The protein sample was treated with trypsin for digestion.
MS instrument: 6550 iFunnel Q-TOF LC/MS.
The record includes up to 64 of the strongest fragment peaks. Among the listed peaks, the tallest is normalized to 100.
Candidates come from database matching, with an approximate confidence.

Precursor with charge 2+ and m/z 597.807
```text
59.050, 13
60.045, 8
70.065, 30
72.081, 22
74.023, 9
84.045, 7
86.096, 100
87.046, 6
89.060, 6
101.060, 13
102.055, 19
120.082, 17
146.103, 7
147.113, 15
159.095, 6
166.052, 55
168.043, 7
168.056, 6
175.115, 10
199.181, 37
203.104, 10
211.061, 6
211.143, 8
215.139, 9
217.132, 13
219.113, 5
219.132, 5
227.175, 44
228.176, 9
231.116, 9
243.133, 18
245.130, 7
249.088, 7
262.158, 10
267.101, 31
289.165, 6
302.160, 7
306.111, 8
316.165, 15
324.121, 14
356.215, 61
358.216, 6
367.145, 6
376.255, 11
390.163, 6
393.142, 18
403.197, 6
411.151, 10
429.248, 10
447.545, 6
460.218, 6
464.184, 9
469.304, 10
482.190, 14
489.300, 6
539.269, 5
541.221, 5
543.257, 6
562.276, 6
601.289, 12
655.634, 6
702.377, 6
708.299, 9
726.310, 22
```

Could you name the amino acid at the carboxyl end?
The residue is methionine (M).

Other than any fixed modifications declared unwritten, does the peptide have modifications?
Yes, as follows: oxidation on M11.

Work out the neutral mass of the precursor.
1193.599 Da; that is (m/z − 1.00728) times 2.

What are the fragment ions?
86.096 = Imm-L/I, 356.215 = b3, 166.052 = y1, 227.175 = b2, 199.181 = a2, 267.101 = y2, 70.065 = Imm-P, 726.310 = y7, 102.055 = Imm-E, 243.133 = internal LE, 393.142 = y4-18, 120.082 = Imm-F, 316.165 = internal PFA, 324.121 = y3, 482.190 = y5, 469.304 = b4, 429.248 = internal LPFA, 411.151 = y4, 203.104 = y2-64, 708.299 = y7-18, 464.184 = y5-18, 215.139 = internal LE-28, 211.143 = internal LP, 306.111 = y3-18, 60.045 = Imm-S, 249.088 = y2-18, 84.045 = Imm-E-18, 460.218 = internal PFASG, 403.197 = internal PFAS, 219.113 = internal FA

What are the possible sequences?
ILELPFASGTM(+15.99)
Assignment confidence: 99%